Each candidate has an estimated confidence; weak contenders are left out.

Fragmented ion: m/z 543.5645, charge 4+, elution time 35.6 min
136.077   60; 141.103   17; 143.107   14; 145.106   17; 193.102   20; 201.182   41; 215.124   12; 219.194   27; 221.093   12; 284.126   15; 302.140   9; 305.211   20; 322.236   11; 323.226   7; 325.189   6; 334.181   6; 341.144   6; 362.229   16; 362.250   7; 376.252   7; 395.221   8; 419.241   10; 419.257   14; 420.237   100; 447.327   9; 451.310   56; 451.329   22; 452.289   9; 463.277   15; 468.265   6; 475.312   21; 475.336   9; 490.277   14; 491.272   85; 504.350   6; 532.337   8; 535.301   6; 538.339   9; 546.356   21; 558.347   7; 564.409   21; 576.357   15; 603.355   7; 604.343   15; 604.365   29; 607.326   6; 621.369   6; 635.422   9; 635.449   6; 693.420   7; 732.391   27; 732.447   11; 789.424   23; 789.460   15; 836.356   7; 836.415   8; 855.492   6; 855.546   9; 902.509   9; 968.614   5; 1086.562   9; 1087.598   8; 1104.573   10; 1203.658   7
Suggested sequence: [iTRAQ8plex]-DALQGLN[Deamidated]SVIGYAIK[iTRAQ8plex]
Reliability: moderate
Other candidates: [iTRAQ8plex]-DALQGLNSVIGYAIK[iTRAQ8plex] with an M+1 precursor (very weak)
Either deamidation, or the instrument picked a heavier isotope.
Neutral mass: 2170.229 Da
Peaks accounted for, taking the likeliest candidate: 136.08 imm Y, 221.09 internal GY, 305.21 whole tag, 420.24 b1, 451.31 y1, 463.28 a2, 491.27 b2, 564.41 y2, 576.36 a3, 604.37 b3, 635.45 y3, 902.51 b6, 968.61 y6, 1086.56 b8-18, 1104.57 b8, 1203.66 b9

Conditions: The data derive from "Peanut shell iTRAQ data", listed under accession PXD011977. Material from Arachis hypogaea was analysed. Experimental condition: run type: fraction series; material: shell; extract: high-pH reversed-phase peptide fraction; itraq channels: mixed treatment conditions. Enzyme: trypsin. MS used: TripleTOF 5600.